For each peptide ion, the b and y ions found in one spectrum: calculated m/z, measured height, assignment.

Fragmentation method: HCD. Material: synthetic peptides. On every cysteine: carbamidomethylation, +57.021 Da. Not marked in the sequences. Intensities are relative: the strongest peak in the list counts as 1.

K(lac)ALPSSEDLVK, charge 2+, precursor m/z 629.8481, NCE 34
(147.113 0.141) <y1>|(246.181 0.021) <y2>
(272.160 0.350) <b2>|(302.171 0.017) <y5^2>
(359.265 0.039) <y3>|(385.245 0.479) <b3>
(437.729 0.071) <y8^2>|(474.292 0.043) <y4>
(603.335 0.017) <y5>|(690.367 0.043) <y6>
(777.399 0.051) <y7>|(874.452 1.000) <y8>
(987.536 0.122) <y9>|(1058.573 0.065) <y10>

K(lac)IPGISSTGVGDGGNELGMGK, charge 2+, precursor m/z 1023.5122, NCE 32
(147.113 0.033) <y1>|(204.134 0.041) <y2>
(314.207 0.141) <b2>|(335.175 0.035) <y3>
(392.196 0.086) <y4>|(411.260 0.003) <b3>
(468.282 0.031) <b4>|(505.280 0.057) <y5>
(581.366 0.030) <b5>|(595.777 0.002) <y13^2>
(634.323 0.019) <y6>|(646.301 0.004) <y14^2>
(668.398 0.009) <b6>|(706.854 0.002) <b15^2>
(748.366 0.009) <y7>|(771.376 0.004) <b16^2>
(789.875 0.009) <y17^2>|(805.387 0.016) <y8>
(856.477 0.005) <b8>|(862.409 0.086) <y9>
(866.912 1.000) <y19^2>|(913.499 0.003) <b9>
(950.459 0.001) <b20^2>|(977.436 0.043) <y10>
(1012.567 0.003) <b10>|(1034.457 0.131) <y11>
(1133.526 0.036) <y12>|(1184.616 0.007) <b12>
(1190.547 0.038) <y13>|(1291.595 0.031) <y14>
(1378.627 0.042) <y15>|(1412.702 0.003) <b15>
(1465.659 0.047) <y16>|(1541.744 0.001) <b16>
(1578.743 0.014) <y17>|(1635.764 0.004) <y18>
(1654.828 0.006) <b17>|(1732.817 0.094) <y19>

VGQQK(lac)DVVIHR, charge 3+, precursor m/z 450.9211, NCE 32
(156.593 0.049) <y2^2>|(157.097 0.331) <b2>
(175.119 0.943) <y1>|(213.135 0.054) <y3^2>
(262.669 0.067) <y4^2>|(285.156 0.218) <b3>
(307.169 0.022) <b5^2>|(312.178 0.584) <y2>
(364.682 0.074) <b6^2>|(369.716 0.021) <y6^2>
(413.214 0.157) <b4>|(414.217 0.070) <b7^2>
(425.262 1.000) <y3>|(469.775 0.114) <y7^2>
(524.330 0.853) <y4>|(533.804 0.120) <y8^2>
(588.822 0.137) <b10^2>|(597.833 0.022) <y9^2>
(613.330 0.063) <b5>|(623.399 0.167) <y5>
(626.344 0.300) <y10^2>|(728.357 0.483) <b6>
(738.426 0.193) <y6>|(827.426 0.062) <b7>
(938.542 0.043) <y7>|(1066.600 0.046) <y8>

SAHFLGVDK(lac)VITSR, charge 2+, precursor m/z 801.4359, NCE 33
(175.119 0.131) <y1>|(262.151 0.033) <y2>
(296.135 0.844) <b3>|(363.199 0.084) <y3>
(443.204 0.428) <b4>|(476.283 0.083) <y4>
(556.288 0.136) <b5>|(575.351 0.050) <y5>
(613.309 0.062) <b6>|(653.872 0.026) <y11^2>
(712.378 0.039) <b7>|(722.401 0.302) <y12^2>
(775.467 0.279) <y6>|(827.405 0.022) <b8>
(890.494 0.229) <y7>|(989.563 0.129) <y8>
(1027.521 0.040) <b9>|(1046.584 1.000) <y9>
(1126.589 0.025) <b10>|(1159.668 0.935) <y10>
(1306.737 0.853) <y11>

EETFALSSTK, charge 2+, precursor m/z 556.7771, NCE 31
(147.113 0.136) <y1>|(248.160 0.133) <y2>
(259.092 0.211) <b2>|(335.193 0.187) <y3>
(360.140 0.079) <b3>|(422.225 0.647) <y4>
(427.735 0.034) <y8^2>|(507.209 0.010) <b4>
(535.309 0.505) <y5>|(578.246 0.013) <b5>
(606.346 1.000) <y6>|(753.414 0.372) <y7>
(778.362 0.008) <b7>|(854.462 0.409) <y8>
(966.441 0.005) <b9>|(983.504 0.021) <y9>

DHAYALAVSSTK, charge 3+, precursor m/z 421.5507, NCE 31
(127.050 0.030) <b2^2>|(147.113 1.000) <y1>
(248.160 0.210) <y2>|(253.093 0.189) <b2>
(324.130 0.160) <b3>|(335.193 0.085) <y3>
(353.211 0.030) <y7^2>|(371.680 0.094) <b7^2>
(470.261 0.006) <y9^2>|(487.194 0.258) <b4>
(521.293 0.409) <y5>|(558.231 0.562) <b5>
(558.770 0.029) <b11^2>|(592.330 0.322) <y6>
(671.315 0.280) <b6>|(705.414 0.044) <y7>
(742.352 0.147) <b7>

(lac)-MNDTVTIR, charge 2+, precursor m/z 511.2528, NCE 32
(175.119 1.000) <y1>|(204.069 0.411) <b1>
(244.663 0.019) <y4^2>|(288.203 0.281) <y2>
(295.187 0.023) <y5^2>|(318.112 0.197) <b2>
(389.251 0.654) <y3>|(433.139 0.082) <b3>
(488.319 0.563) <y4>|(534.186 0.030) <b4>
(589.367 0.738) <y5>|(633.255 0.017) <b5>
(704.394 0.657) <y6>|(734.303 0.007) <b6>
(818.437 0.633) <y7>

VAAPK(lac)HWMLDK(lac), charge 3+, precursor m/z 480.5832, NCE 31
(110.071 0.292) <y1^2>|(171.113 0.344) <b2>
(219.134 0.028) <y1>|(242.150 0.092) <b3>
(334.161 0.169) <y2>|(447.245 0.285) <y3>
(451.215 0.036) <y6^2>|(539.319 0.020) <b5>
(551.273 0.053) <y7^2>|(578.285 0.071) <y4>
(599.800 0.443) <y8^2>|(635.318 1.000) <y9^2>
(670.837 0.053) <y10^2>|(676.378 0.004) <b6>
(764.365 0.088) <y5>|(862.457 0.030) <b7>
(901.424 0.096) <y6>|(1101.540 0.026) <y7>
(1198.593 0.072) <y8>

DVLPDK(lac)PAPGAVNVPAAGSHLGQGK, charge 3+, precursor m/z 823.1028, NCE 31
(147.113 0.198) <y1>|(195.111 0.011) <y4^2>
(204.134 0.066) <y2>|(215.103 0.561) <b2>
(328.187 0.138) <b3>|(332.193 0.018) <y3>
(389.214 0.135) <y4>|(425.239 0.013) <b4>
(427.728 0.021) <y9^2>|(502.298 0.093) <y5>
(503.266 0.023) <b9^2>|(511.773 0.462) <y11^2>
(561.307 0.072) <y12^2>|(567.295 0.014) <b11^2>
(618.328 0.030) <y13^2>|(740.383 0.055) <b6>
(771.912 0.044) <b15^2>|(780.418 1.000) <y17^2>
(783.411 0.030) <y8>|(815.937 0.015) <y18^2>
(837.435 0.011) <b7>|(854.448 0.120) <y9>
(864.463 0.254) <y19^2>|(908.472 0.049) <b8>
(925.485 0.081) <y10>|(964.521 0.101) <y20^2>
(1005.525 0.022) <b9>|(1022.035 0.030) <y21^2>
(1022.538 0.906) <y11>|(1062.547 0.006) <b10>
(1070.561 0.179) <y22^2>|(1121.606 0.106) <y12>
(1127.103 0.016) <y23^2>|(1132.587 0.043) <b23^2>
(1133.584 0.049) <b11>|(1161.098 0.022) <b24^2>
(1232.652 0.005) <b12>|(1235.649 0.069) <y13>
(1334.718 0.014) <y14>|(1346.695 0.012) <b13>
(1405.755 0.016) <y15>|(1445.763 0.017) <b14>
(1462.776 0.010) <y16>|(1542.816 0.004) <b15>
(1559.829 0.070) <y17>|(1727.919 0.026) <y19>

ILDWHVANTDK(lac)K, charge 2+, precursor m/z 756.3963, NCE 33
(147.113 0.184) <y1>|(227.175 0.218) <b2>
(342.202 0.401) <b3>|(347.229 1.000) <y2>
(462.256 0.106) <y3>|(492.759 0.291) <y8^2>
(528.282 0.031) <b4>|(563.304 0.119) <y4>
(585.799 0.208) <y9^2>|(643.312 0.135) <y10^2>
(665.341 0.309) <b5>|(677.346 0.188) <y5>
(699.854 0.108) <y11^2>|(748.384 0.776) <y6>
(764.409 0.286) <b6>|(835.446 0.062) <b7>
(847.452 0.676) <y7>|(949.489 0.062) <b8>
(984.511 0.473) <y8>|(1050.537 0.033) <b9>
(1165.564 0.157) <b10>|(1170.590 0.086) <y9>
(1285.617 0.178) <y10>|(1365.680 0.023) <b11>
(1398.701 0.024) <y11>

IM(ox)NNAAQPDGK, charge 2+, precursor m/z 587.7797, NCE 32
(147.113 0.105) <y1>|(204.134 0.266) <y2>
(261.127 0.130) <b2>|(319.161 0.062) <y3>
(375.170 0.089) <b3>|(416.214 1.000) <y4>
(489.213 0.076) <b4>|(531.238 0.087) <y10^2>
(544.273 0.061) <y5>|(560.250 0.030) <b5>
(615.310 0.148) <y6>|(631.287 0.009) <b6>
(686.347 0.108) <y7>|(759.345 0.009) <b7>
(800.390 0.211) <y8>|(914.433 0.472) <y9>
(1061.468 0.087) <y10>

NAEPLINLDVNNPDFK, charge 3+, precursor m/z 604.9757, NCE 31
(147.113 0.406) <y1>|(186.087 1.000) <b2>
(253.634 0.006) <y4^2>|(294.181 0.620) <y2>
(315.130 0.774) <b3>|(367.677 0.043) <y6^2>
(409.208 0.063) <y3>|(412.183 0.218) <b4>
(506.261 0.813) <y4>|(525.267 0.382) <b5>
(620.304 0.353) <y5>|(638.351 0.252) <b6>
(734.347 0.640) <y6>|(752.394 0.119) <b7>
(814.420 0.005) <y14^2>|(833.415 0.430) <y7>
(865.478 0.025) <b8>|(948.442 0.639) <y8>
(980.505 0.060) <b9>|(1061.526 0.127) <y9>
(1079.573 0.023) <b10>|(1175.569 0.082) <y10>
(1288.653 0.031) <y11>|(1307.659 0.009) <b12>

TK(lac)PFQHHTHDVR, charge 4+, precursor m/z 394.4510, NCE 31
(175.119 0.372) <y1>|(195.111 0.027) <y3^2>
(263.640 0.113) <y4^2>|(274.187 1.000) <y2>
(301.151 0.123) <y7^3>|(302.171 0.281) <b2>
(314.164 0.052) <y5^2>|(382.694 0.076) <y6^2>
(389.214 0.195) <y3>|(392.860 0.034) <y9^3>
(425.211 0.950) <y10^3>|(451.223 0.302) <y7^2>
(474.738 0.023) <b7^2>|(491.916 0.077) <y11^3>
(515.252 0.125) <y8^2>|(525.262 0.014) <b8^2>
(526.273 0.085) <y4>|(546.292 0.021) <b4>
(588.786 0.314) <y9^2>|(627.321 0.216) <y5>
(637.313 0.105) <y10^2>|(651.305 0.019) <b10^2>
(674.351 0.030) <b5>|(764.380 0.180) <y6>
(901.439 0.052) <y7>